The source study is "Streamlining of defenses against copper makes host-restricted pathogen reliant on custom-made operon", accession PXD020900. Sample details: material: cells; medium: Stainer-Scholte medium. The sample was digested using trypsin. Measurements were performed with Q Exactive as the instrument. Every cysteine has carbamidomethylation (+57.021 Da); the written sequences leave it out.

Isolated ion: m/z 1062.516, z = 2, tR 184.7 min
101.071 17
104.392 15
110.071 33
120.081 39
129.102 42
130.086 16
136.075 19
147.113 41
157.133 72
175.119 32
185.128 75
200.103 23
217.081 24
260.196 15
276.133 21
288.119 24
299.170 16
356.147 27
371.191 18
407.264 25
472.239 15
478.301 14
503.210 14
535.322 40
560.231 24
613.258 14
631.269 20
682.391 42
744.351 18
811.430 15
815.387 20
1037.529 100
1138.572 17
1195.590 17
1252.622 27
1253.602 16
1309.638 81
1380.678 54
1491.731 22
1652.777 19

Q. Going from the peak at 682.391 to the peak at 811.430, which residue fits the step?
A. Gap of 129.039 observed, consistent with residue mass 129.043 for glutamate (E).

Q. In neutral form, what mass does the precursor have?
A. 2123.017 Da, where the mass equals 2 times (m/z − 1.00728).

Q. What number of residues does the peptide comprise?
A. Length: 22 residues.

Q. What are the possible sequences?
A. AIADTGSQAGGGTPEEFGAFIK, probability 99%

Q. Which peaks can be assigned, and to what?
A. 101.071 Q immonium | 120.081 F immonium | 129.102 y1-H2O | 130.086 y1-NH3 | 147.113 y1 | 157.133 a2 | 185.128 b2 | 200.103 internal-QA | 217.081 internal-DT | 260.196 y2 | 276.133 internal-FGA | 288.119 internal-ADT | 356.147 internal-PEE | 371.191 b4 | 407.264 y3 | 472.239 b5 | 478.301 y4 | 503.210 internal-PEEF | 535.322 y5 | 560.231 internal-PEEFG | 631.269 internal-PEEFGA | 682.391 y6 | 744.351 b8 | 811.430 y7 | 815.387 b9 | 1037.529 y9 | 1138.572 y10 | 1195.590 y11 | 1252.622 y12 | 1309.638 y13 | 1380.678 y14 | 1652.777 y17

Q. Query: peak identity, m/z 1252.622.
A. Peak at m/z 1252.622, assigned y12: the last 12 residues (GGTPEEFGAFIK), charge 1+.

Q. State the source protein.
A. Tripartite tricarboxylate transporter family receptor (L490_4666, A0ABR4RK16), residues 288 to 309.

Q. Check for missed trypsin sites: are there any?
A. No site was missed.

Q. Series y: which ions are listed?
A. y1, y2, y3, y4, y5, y6, y7, y9, y10, y11, y12, y13, y14 and y17.